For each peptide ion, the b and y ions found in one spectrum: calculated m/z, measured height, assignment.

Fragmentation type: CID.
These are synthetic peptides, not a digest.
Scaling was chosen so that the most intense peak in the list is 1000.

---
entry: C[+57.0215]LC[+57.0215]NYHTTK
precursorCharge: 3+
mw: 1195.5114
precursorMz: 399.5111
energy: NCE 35
mz_values: [147.113, 243.637, 248.160, 274.122, 325.169, 349.208, 382.190, 424.663, 434.153, 462.206, 475.186, 486.267, 518.748, 525.710, 548.196, 649.330]
intensity_values: [20, 40, 40, 130, 70, 120, 220, 40, 30, 1000, 20, 100, 210, 80, 40, 30]
assignment: ["y_1", "y_4++", "y_2", "b_2", "y_5++", "y_3", "y_6++", "b_6++", "b_3", "y_7++", "b_7++", "y_4", "y_8++", "b_8++", "b_4", "y_5"]

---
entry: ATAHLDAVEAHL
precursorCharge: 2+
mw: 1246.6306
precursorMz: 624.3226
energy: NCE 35
mz_values: [244.129, 269.161, 305.153, 320.177, 340.198, 340.672, 377.690, 381.188, 454.727, 469.241, 490.246, 494.272, 502.762, 538.280, 558.775, 568.309, 588.804, 609.299, 639.346, 680.336, 754.373, 779.405, 867.457, 908.447, 979.484, 1004.516, 1075.553, 1116.543]
intensity_values: [10, 140, 20, 30, 230, 30, 20, 140, 20, 150, 20, 310, 740, 420, 1000, 260, 160, 200, 170, 80, 500, 160, 420, 330, 600, 70, 40, 20]
assignment: ["b_3", "y_2", "b_6++", "y_6++", "y_3", "b_7++", "y_7++", "b_4", "b_9++", "y_4", "b_10++", "b_5", "y_9++", "y_10++", "b_11++", "y_5", "y_11++", "b_6", "y_6", "b_7", "y_7", "b_8", "y_8", "b_9", "b_10", "y_9", "y_10", "b_11"]

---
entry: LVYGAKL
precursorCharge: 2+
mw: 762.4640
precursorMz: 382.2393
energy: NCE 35
mz_values: [132.102, 213.160, 260.197, 276.163, 331.234, 376.223, 388.255, 504.282, 551.319, 632.377, 650.387]
intensity_values: [10, 390, 10, 20, 30, 40, 40, 10, 1000, 40, 20]
assignment: ["y_1", "b_2", "y_2", "y_5++", "y_3", "b_3", "y_4", "b_5", "y_5", "b_6", "y_6"]

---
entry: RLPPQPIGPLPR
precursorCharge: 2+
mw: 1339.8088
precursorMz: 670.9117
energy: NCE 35
mz_values: [270.192, 272.172, 345.208, 375.237, 385.256, 430.261, 439.266, 464.298, 478.787, 482.309, 487.793, 535.329, 536.319, 539.330, 583.856, 592.357, 652.414, 689.409, 749.467, 802.493, 859.515, 877.525, 956.568, 974.578, 1069.652, 1071.631, 1166.704, 1184.715]
intensity_values: [175, 75, 50, 50, 50, 100, 25, 50, 75, 200, 125, 75, 475, 175, 125, 250, 825, 75, 275, 250, 175, 25, 25, 150, 425, 1000, 125, 375]
assignment: ["b_2", "y_2", "b_6++", "y_7++", "y_3", "b_8++", "y_8++", "b_4", "b_9++", "y_4", "y_9++", "b_10++", "y_10++", "y_5", "b_11++", "b_5", "y_6", "b_6", "y_7", "b_7", "b_8", "y_8", "b_9", "y_9", "b_10", "y_10", "b_11", "y_11"]

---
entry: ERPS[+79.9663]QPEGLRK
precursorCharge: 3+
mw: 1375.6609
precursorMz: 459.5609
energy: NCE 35
mz_values: [147.113, 208.653, 237.163, 275.605, 286.151, 301.685, 303.214, 339.634, 350.211, 383.204, 388.160, 414.240, 416.298, 452.682, 473.319, 481.192, 497.740, 537.734, 546.266, 550.202, 602.362, 615.785, 624.316, 678.261, 699.415]
intensity_values: [60, 30, 230, 10, 150, 50, 50, 30, 1000, 60, 60, 250, 260, 220, 350, 30, 360, 30, 330, 90, 150, 100, 40, 40, 110]
assignment: ["y_1", "y_3++", "y_4++", "b_4++", "b_2", "y_5++", "y_2", "b_5++", "y_6++", "b_3", "b_6++", "y_7++", "y_3", "b_7++", "y_4", "b_8++", "y_8++", "b_9++", "y_9++", "b_4", "y_5", "b_10++", "y_10++", "b_5", "y_6"]

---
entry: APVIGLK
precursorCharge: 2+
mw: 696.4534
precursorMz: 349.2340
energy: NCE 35
mz_values: [147.113, 169.097, 265.189, 268.166, 313.715, 317.218, 381.250, 430.302, 529.371, 551.355, 626.424]
intensity_values: [20, 120, 40, 50, 1000, 100, 30, 150, 380, 20, 90]
assignment: ["y_1", "b_2", "y_5++", "b_3", "y_6++", "y_3", "b_4", "y_4", "y_5", "b_6", "y_6"]

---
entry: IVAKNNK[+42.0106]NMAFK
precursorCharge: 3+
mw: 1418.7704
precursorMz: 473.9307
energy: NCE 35
mz_values: [213.160, 405.745, 462.767, 496.259, 568.798, 604.316, 610.302, 653.850]
intensity_values: [120, 20, 30, 10, 30, 1000, 30, 150]
assignment: ["b_2", "b_7++", "b_8++", "y_4", "y_9++", "y_10++", "y_5", "y_11++"]

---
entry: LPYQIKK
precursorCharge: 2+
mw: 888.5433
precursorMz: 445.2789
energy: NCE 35
mz_values: [147.113, 211.144, 275.208, 340.211, 374.207, 388.737, 502.266, 516.350, 615.350, 679.414, 743.445, 776.466]
intensity_values: [40, 50, 20, 130, 20, 1000, 30, 40, 60, 200, 130, 160]
assignment: ["y_1", "b_2", "y_2", "y_5++", "b_3", "y_6++", "b_4", "y_4", "b_5", "y_5", "b_6", "y_6"]

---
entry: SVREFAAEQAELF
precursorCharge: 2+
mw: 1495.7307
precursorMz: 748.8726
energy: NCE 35
mz_values: [279.170, 343.209, 408.213, 472.251, 479.250, 509.751, 545.270, 607.309, 609.791, 619.320, 655.822, 666.333, 690.357, 736.351, 761.394, 807.388, 878.425, 890.437, 1018.495, 1025.494, 1089.532, 1154.536, 1218.575, 1331.659]
intensity_values: [70, 30, 20, 20, 20, 20, 40, 100, 270, 60, 20, 1000, 100, 40, 150, 30, 30, 170, 130, 10, 100, 20, 260, 10]
assignment: ["y_2", "b_3", "y_3", "b_4", "y_4", "b_9++", "b_10++", "y_5", "b_11++", "b_5", "y_11++", "b_12++", "b_6", "y_6", "b_7", "y_7", "y_8", "b_8", "b_9", "y_9", "b_10", "y_10", "b_11", "b_12"]

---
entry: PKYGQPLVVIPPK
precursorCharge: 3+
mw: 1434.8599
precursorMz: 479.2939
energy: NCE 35
mz_values: [147.113, 171.113, 195.113, 223.624, 226.155, 227.655, 244.166, 277.189, 287.653, 326.723, 336.179, 341.218, 383.265, 389.218, 392.721, 431.792, 442.255, 446.240, 454.302, 491.790, 495.821, 524.332, 548.332, 553.371, 574.298, 596.858, 605.863, 645.384, 652.439, 669.911, 671.351, 765.523, 784.435, 862.576, 883.504, 982.572]
intensity_values: [40, 30, 10, 10, 90, 60, 60, 40, 40, 70, 70, 610, 70, 50, 950, 600, 500, 110, 350, 150, 30, 30, 230, 710, 280, 60, 50, 90, 1000, 50, 20, 60, 110, 60, 70, 30]
assignment: ["y_1", "y_3++", "b_3++", "b_4++", "b_2", "y_4++", "y_2", "y_5++", "b_5++", "y_6++", "b_6++", "y_3", "y_7++", "b_3", "b_7++", "y_8++", "b_8++", "b_4", "y_4", "b_9++", "y_9++", "y_10++", "b_10++", "y_5", "b_5", "b_11++", "y_11++", "b_12++", "y_6", "y_12++", "b_6", "y_7", "b_7", "y_8", "b_8", "b_9"]